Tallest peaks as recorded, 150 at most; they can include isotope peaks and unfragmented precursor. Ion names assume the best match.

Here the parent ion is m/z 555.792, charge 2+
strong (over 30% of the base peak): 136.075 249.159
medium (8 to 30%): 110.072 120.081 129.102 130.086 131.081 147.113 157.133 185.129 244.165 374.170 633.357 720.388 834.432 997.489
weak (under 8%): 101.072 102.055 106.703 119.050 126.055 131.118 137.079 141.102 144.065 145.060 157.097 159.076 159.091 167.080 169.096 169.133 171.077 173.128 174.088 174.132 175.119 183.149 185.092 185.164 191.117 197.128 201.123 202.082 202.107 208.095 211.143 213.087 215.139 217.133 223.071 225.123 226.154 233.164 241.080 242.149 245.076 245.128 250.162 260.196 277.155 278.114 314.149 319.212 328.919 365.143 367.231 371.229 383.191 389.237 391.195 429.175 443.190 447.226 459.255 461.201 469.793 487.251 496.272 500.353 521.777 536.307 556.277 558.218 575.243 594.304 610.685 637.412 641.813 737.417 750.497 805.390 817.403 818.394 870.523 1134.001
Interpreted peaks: imm Y at 136.075, a2 at 249.159, y7 at 834.432, b3-NH3 at 374.170, y5 at 633.357, y1 at 147.113, y1-H2O at 129.102, y8 at 997.489, imm F at 120.081, y1-NH3 at 130.086, y6 at 720.388, b2 at 277.155, b4-NH3 at 461.201, y2 at 260.196, int. PF at 245.128, y7-NH3 at 817.403, int. YN at 278.114, imm Y M+1 at 137.079, int. PF-CO at 217.133, a2 M+1 at 250.162, int. SP-CO at 157.097, int. SP at 185.092, int. PFEI at 487.251, y3-H2O at 371.229, y3 at 389.237, int. NS at 202.082, y4 at 536.307, b3 at 391.195, imm E at 102.055, int. YNS at 365.143, int. NS-CO at 174.088, int. SP-H2O at 167.080
Possible sequences: {"IYNSPFEIK": "90%"}
Modified residues: none
Formula: C53H79N11O15
Monoisotopic mass: 1109.5757 Da
Intensity explained: 63%
Bond coverage: 8 of 8
From protein: Transmembrane 9 superfamily member (DASC09_058080, A0AAV5QUQ5)
Residues: 94-102
Precursor neutral mass: 1109.569 Da
Stretches of unproven order: none

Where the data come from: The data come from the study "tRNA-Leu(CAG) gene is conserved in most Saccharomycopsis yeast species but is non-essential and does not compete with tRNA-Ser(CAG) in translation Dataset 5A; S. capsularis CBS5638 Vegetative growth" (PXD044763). This sample is of Saccharomycopsis capsularis origin. Peptides were generated by digestion with trypsin. Source instrument: Q Exactive. Fragment m/z values are singly charged equivalents where a charge could be assigned, and as recorded otherwise.